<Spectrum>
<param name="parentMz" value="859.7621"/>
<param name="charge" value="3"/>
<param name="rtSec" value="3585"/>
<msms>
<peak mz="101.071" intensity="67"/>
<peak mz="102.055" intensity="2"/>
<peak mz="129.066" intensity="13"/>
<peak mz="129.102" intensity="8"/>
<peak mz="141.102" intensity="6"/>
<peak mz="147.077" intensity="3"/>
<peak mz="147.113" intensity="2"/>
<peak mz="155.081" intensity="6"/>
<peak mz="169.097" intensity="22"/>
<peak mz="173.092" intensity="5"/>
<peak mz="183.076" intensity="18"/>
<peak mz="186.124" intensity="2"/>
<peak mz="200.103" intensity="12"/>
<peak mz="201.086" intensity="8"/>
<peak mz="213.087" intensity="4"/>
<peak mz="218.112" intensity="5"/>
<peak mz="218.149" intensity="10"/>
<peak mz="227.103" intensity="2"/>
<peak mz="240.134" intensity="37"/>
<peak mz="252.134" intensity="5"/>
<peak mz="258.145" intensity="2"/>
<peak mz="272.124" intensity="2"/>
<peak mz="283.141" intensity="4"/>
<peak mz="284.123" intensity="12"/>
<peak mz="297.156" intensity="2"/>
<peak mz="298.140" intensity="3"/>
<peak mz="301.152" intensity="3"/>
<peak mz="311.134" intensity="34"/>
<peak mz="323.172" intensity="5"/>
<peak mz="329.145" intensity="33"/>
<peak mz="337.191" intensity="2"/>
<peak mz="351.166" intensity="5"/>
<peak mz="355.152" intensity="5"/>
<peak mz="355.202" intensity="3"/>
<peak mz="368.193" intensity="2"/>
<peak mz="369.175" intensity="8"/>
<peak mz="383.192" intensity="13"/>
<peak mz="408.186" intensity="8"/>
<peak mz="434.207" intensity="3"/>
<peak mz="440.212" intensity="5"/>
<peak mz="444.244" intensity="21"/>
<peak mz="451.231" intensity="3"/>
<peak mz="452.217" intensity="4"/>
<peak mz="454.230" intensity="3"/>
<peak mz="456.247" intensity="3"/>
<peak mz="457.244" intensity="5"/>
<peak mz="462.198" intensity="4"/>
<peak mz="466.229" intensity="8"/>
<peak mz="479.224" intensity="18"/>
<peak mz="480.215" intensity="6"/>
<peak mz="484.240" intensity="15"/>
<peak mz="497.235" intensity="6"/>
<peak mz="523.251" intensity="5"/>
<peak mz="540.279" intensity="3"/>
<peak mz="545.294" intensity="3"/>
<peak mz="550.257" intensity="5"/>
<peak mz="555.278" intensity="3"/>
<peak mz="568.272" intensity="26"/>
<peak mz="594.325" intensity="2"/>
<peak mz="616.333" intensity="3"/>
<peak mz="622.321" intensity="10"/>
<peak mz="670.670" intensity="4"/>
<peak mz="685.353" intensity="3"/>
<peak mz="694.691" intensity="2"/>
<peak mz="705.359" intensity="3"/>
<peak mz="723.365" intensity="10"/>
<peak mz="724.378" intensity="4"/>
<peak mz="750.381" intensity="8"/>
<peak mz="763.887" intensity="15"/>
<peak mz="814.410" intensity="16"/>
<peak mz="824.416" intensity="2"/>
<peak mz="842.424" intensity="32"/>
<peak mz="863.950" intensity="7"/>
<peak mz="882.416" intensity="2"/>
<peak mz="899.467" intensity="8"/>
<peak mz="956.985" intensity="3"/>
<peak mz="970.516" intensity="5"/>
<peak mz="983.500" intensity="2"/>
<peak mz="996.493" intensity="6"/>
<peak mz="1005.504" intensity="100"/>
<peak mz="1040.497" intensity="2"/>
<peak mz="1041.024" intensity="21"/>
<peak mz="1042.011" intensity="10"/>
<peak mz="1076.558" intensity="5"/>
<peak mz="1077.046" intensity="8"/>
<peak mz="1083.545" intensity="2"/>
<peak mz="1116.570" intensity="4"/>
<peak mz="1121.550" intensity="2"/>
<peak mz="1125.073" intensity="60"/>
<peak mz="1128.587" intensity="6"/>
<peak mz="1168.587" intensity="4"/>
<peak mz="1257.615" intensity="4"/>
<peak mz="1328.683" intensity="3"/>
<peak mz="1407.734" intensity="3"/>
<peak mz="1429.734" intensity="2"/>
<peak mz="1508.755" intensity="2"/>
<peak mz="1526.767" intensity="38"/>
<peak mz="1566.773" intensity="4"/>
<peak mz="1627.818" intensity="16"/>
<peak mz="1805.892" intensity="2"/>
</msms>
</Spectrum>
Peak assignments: y20^2 = 1005.504, Q immonium = 101.071, y23^2 = 1125.073, y15 = 1526.767, int. PAA = 240.134, b3-H2O = 311.134, b3 = 329.145, y8 = 842.424, b6 = 568.272, int. PA = 169.097, y21^2 = 1041.024, y4 = 444.244, b5-H2O = 479.224, b2-H2O = 183.076, y16 = 1627.818, y16^2 = 814.410, int. PDAVT = 484.240, y15^2 = 763.887, int. PDAV = 383.192, int. APD = 284.123, int. AQ = 200.103, y2 = 218.149, b4-H2O = 408.186, y18^2 = 899.467, y23^3 = 750.381, b2 = 201.086, y1-H2O = 129.102, y17^2 = 863.950, b5 = 497.235, y11 = 1128.587, int. PA-CO = 141.102, y20-H2O^2 = 996.493, b6-H2O = 550.257, y9 = 970.516, int. PAAPDA = 523.251, a2 = 173.092, int. PAAPD = 452.217, int. PD = 213.087, y5 = 545.294, y6 = 616.333, a6 = 540.279, y19^2 = 956.985, a3 = 301.152, int. PEA = 298.140, y8-H2O = 824.416, y1 = 147.113, int. AQPA = 368.193, a1 = 102.055, int. AQP = 297.156, y15-H2O = 1508.755, int. PE = 227.103
Proposed sequence: EAQPAAPDAVTPTAESAKPEATPEAK, 99%
Modified residues: none
Elemental formula: C110H177N29O42
Calculated monoisotopic mass: 2576.2606 Da
Bond coverage: 17 of 25
Precursor neutral mass: 2576.264 Da
Order taken from the database: E1-A2, P4-A5, P12-E15, S16-A17, P19-E20, P23-E24

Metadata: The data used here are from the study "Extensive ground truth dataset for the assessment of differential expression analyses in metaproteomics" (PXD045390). Proteins were cut into peptides with trypsin. Fragmentation by HCD; spectra measured on Orbitrap Exploris 480.